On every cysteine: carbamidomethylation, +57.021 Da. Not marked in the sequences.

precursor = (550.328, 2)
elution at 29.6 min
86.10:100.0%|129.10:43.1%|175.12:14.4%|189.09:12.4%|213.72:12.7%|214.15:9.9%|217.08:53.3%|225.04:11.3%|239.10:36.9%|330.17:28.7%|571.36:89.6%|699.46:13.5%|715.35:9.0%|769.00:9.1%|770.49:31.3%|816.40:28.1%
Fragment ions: 86.10 is immonium L/I, 571.36 is y(5), 217.08 is b(2), 770.49 is y(7), 330.17 is b(3), 175.12 is y(1), 699.46 is y(6), 189.09 is a(2)
Putative peptide: SEIAKPVLSR - 99%
Calculated mass: 1098.6397 Da | Share of listed intensity explained: 68% | Backbone bonds with an ion: 5 of 9 | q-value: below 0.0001 | Source protein: Uroporphyrinogen-III synthase (NMQ05_16295, A0ACD4B4N8) | Neutral mass: 1098.641 Da | Order taken from the database: S1-E2, P6-S9

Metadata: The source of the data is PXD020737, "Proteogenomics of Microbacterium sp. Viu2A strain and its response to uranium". The analysed material came from Microbacterium sp. Experimental condition: strain: Viu2A. The proteins underwent trypsin digestion. Instrument | Q Exactive HF.